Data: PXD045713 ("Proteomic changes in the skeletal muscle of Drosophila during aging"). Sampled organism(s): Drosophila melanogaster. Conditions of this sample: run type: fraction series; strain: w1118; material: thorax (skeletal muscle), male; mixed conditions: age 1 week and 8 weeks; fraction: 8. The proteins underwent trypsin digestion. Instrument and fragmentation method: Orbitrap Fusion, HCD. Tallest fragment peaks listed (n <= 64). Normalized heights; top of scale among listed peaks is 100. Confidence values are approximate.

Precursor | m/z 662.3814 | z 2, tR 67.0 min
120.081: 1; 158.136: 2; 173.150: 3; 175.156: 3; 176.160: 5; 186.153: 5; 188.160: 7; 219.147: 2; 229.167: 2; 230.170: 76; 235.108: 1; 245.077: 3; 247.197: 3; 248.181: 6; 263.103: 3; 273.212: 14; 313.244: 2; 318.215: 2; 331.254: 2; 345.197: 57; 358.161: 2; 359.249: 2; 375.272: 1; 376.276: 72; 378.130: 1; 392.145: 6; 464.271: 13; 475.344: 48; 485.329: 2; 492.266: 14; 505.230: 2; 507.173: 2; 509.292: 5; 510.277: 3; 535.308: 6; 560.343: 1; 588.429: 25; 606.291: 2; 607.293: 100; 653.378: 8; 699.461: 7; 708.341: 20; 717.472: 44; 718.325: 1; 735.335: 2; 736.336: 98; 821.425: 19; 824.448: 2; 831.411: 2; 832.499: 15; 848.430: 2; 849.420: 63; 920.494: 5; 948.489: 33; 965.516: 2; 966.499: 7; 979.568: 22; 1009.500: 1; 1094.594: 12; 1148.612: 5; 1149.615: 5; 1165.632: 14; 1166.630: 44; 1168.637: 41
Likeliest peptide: (+229.16)-DFDEIVK(+229.16) (prob. 99%)
Formula: C55[13C]8H100N10[15N]2O18
Calculated monoisotopic mass: 1322.7488 Da
Matched intensity: 78%
Stretches of unproven order: none
Fragment assignments:
120.081: immonium F
230.170: whole tag
235.108: internal-FD-CO
245.077: internal-DE
263.103: internal-FD
345.197: b1
358.161: internal-DEI
359.249: y1-NH3
376.276: y1
392.145: internal-FDE
464.271: a2
475.344: y2
492.266: b2
505.230: internal-FDEI
588.429: y3
607.293: b3
653.378: precursor-H2O^2
699.461: y4-H2O
708.341: a4
717.472: y4
718.325: b4-H2O
736.336: b4
821.425: a5
831.411: b5-H2O
832.499: y5
849.420: b5
920.494: a6
948.489: b6
979.568: y6